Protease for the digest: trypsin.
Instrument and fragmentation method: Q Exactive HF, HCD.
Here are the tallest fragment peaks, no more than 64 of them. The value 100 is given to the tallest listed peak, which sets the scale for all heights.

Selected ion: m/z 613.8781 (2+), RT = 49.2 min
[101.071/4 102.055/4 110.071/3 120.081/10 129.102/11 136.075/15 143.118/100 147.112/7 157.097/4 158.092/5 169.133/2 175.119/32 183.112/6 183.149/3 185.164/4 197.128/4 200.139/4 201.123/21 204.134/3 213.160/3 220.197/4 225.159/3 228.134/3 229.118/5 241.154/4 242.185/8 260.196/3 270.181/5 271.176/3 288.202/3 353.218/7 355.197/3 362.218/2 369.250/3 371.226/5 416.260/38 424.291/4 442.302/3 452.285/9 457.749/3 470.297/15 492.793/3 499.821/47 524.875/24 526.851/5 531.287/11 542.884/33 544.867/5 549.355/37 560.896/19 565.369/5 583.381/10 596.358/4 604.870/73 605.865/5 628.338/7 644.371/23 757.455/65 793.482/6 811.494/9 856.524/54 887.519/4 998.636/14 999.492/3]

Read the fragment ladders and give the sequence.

The precursor at m/z 613.8781 with charge 2+ has a neutral mass of 1225.742 Da.

We read the y series from the C-terminus, starting from water plus a proton (19.018):
y1 175.119: +156.101 = R
y2 288.202: +113.083 = L/I
y3 416.260: +128.058 = Q
y4 531.287: +115.027 = D
y5 644.371: +113.084 = L/I
y6 757.455: +113.084 = L/I
y7 856.524: +99.069 = V
y8 998.636: +142.112 = K(+14.02)
MH+ minus the last y ion: 228.11 = a mass that would fit D + L/I, or E + V, or M + P

For the b series, read from the N-terminus and start from a proton (1.007):
b2 229.118: +228.111 = a mass that would fit D + L/I, or E + V, or M + P
b3 371.226: +142.108 = K(+14.02)
b4 470.297: +99.071 = V
b5 583.381: +113.084 = L/I
b7 811.494: +228.113 = a mass that would fit D + L/I, or E + V, or M + P
From the last b ion to the whole peptide (MH+, less water): 397.24 = a stretch of undetermined residues

From these steps alone: [gap 228.111]K[Methyl]VLLDQLR. Read L as L or I.

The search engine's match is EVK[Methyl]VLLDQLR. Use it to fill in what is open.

EV accounts for the 228.111 gap (calc. 228.111).
Calculated mass 1225.739 Da; observed 1225.742 Da.

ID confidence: probable
Annotated peaks: 101.07 Imm-Q, 102.06 a1+, 158.09 y1-NH3+, 175.12 y1+, 185.16 VL-CO internal, 201.12 a2+, 213.16 VL internal, 229.12 b2+, 242.19 VK[Methyl] internal, 271.18 y2-NH3+, 288.20 y2+, 353.22 b3-H2O+, 371.23 b3+, 416.26 y3+, 442.30 a4+, 452.29 b4-H2O+, 470.30 b4+, 499.82 y8++, 531.29 y4+, 549.36 y9++, 565.37 b5-H2O+, 583.38 b5+, 604.87 prec-H2O++, 644.37 y5+, 757.46 y6+, 793.48 b7-H2O+, 811.49 b7+, 856.52 y7+, 998.64 y8+